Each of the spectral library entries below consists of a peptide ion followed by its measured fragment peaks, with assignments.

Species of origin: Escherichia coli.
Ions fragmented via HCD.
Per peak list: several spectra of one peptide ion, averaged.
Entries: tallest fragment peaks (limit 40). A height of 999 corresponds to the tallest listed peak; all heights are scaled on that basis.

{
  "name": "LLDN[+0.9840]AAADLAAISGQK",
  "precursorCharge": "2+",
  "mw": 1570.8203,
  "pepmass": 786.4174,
  "mass": [110.072, 120.081, 129.102, 136.076, 147.113, 159.077, 175.119, 199.181, 201.123, 215.139, 227.175, 231.061, 242.150, 260.106, 274.103, 302.098, 327.130, 332.193, 342.203, 355.125, 369.177, 373.136, 397.169, 415.183, 419.225, 457.232, 468.206, 486.219, 500.272, 528.269, 532.310, 603.347, 674.384, 902.495, 973.531, 1044.569, 1115.606, 1230.634, 1328.641, 1345.662],
  "intensity": [65, 98, 143, 271, 114, 84, 103, 999, 78, 93, 410, 82, 125, 110, 70, 203, 57, 142, 232, 93, 55, 112, 58, 144, 540, 70, 56, 96, 79, 84, 220, 289, 290, 396, 588, 697, 174, 194, 61, 364],
  "ion": ["", "", "y1-H2O", "", "y1", "", "", "a2", "IS internal", "", "b2", "DN[+0.9840] internal", "", "", "", "DN[+0.9840]A internal", "", "y3", "b3", "", "", "DN[+0.9840]AA internal", "", "LDN[+0.9840]A internal", "y4", "b4", "", "", "a5", "b5", "y5", "y6", "y7", "y9", "y10", "y11", "y12", "y13", "y14-NH3", "y14"]
}
Probability: 0.99

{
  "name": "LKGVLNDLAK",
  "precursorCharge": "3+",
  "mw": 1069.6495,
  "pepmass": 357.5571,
  "mass": [84.045, 84.082, 86.097, 87.056, 102.056, 104.053, 120.081, 129.103, 130.087, 143.118, 147.113, 155.082, 157.098, 157.134, 175.120, 177.103, 183.150, 185.645, 199.181, 200.140, 201.124, 217.138, 218.151, 219.676, 229.118, 230.078, 242.187, 257.198, 285.193, 287.008, 313.188, 326.136, 331.235, 341.193, 370.282, 398.277, 433.235, 446.262, 543.279, 560.305],
  "intensity": [38, 334, 999, 88, 45, 42, 290, 577, 142, 72, 270, 65, 34, 78, 62, 35, 37, 77, 46, 50, 89, 116, 271, 213, 48, 62, 143, 60, 47, 67, 199, 41, 105, 32, 82, 96, 33, 103, 94, 100],
  "ion": ["", "imm K-NH3", "imm L/I", "imm N", "", "", "", "y1-H2O", "y1-NH3", "", "y1", "", "GV internal", "", "", "", "", "", "", "y2-H2O", "y2-NH3", "", "y2", "", "DL internal", "ND internal", "b2", "", "KGV internal", "", "", "", "y3", "", "a4", "b4", "", "y4", "y5-NH3", "y5"]
}
Probability: 0.99

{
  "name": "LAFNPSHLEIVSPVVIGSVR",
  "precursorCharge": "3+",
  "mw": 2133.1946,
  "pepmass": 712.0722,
  "mass": [102.055, 110.071, 120.081, 129.102, 130.087, 136.076, 147.113, 157.098, 157.134, 169.134, 173.129, 175.119, 183.150, 185.129, 185.165, 197.129, 201.124, 215.139, 226.119, 244.165, 258.145, 262.119, 296.197, 413.762, 418.241, 531.326, 564.278, 630.395, 677.363, 729.463, 767.386, 825.394, 826.516, 864.458, 880.468, 913.548, 1009.511, 1012.619, 1122.598, 1254.746],
  "intensity": [117, 487, 999, 309, 167, 350, 223, 106, 476, 413, 112, 577, 122, 474, 136, 370, 123, 157, 119, 123, 127, 153, 162, 123, 408, 499, 210, 647, 113, 247, 117, 134, 746, 101, 140, 530, 423, 212, 203, 154],
  "ion": ["imm E", "imm H", "imm F", "", "", "", "", "", "a2", "PV-CO internal", "", "y1", "", "b2", "", "PV internal", "", "", "", "", "IGS internal", "FN internal", "PVV internal", "y8(2+)", "y4", "y5", "PSHLE internal", "y6", "PSHLEI internal", "y7", "b7", "", "y8", "", "b8", "y9", "b9", "y10", "b10", "y12"]
}
Probability: 0.99

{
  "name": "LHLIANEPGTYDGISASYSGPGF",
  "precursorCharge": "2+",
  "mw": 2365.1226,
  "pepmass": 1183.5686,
  "mass": [120.081, 127.087, 136.076, 166.061, 173.092, 175.119, 212.103, 215.139, 223.108, 223.155, 234.124, 251.150, 299.135, 302.522, 320.161, 331.177, 346.224, 359.173, 364.234, 377.183, 435.272, 446.203, 464.216, 477.318, 534.219, 548.355, 627.277, 662.399, 676.327, 678.359, 763.450, 774.415, 791.445, 1167.597, 1168.583, 1217.624, 1325.650, 1381.674, 1494.742, 1495.761],
  "intensity": [41, 154, 117, 35, 41, 42, 128, 36, 98, 39, 48, 314, 88, 41, 999, 42, 39, 112, 422, 383, 38, 51, 168, 94, 76, 95, 55, 72, 34, 73, 45, 46, 279, 78, 43, 121, 34, 62, 46, 57],
  "ion": ["imm F", "", "imm Y", "", "", "", "GPG internal", "", "y2", "a2", "", "b2", "SGPG internal", "", "y3", "", "b3-H2O", "y4-H2O", "b3", "y4", "HLIA internal", "y5-H2O", "y5", "b4", "PGTYD internal", "b5", "y6", "b6", "", "", "a7", "b7-NH3", "b7", "", "", "", "", "b13", "", ""]
}
Probability: 0.99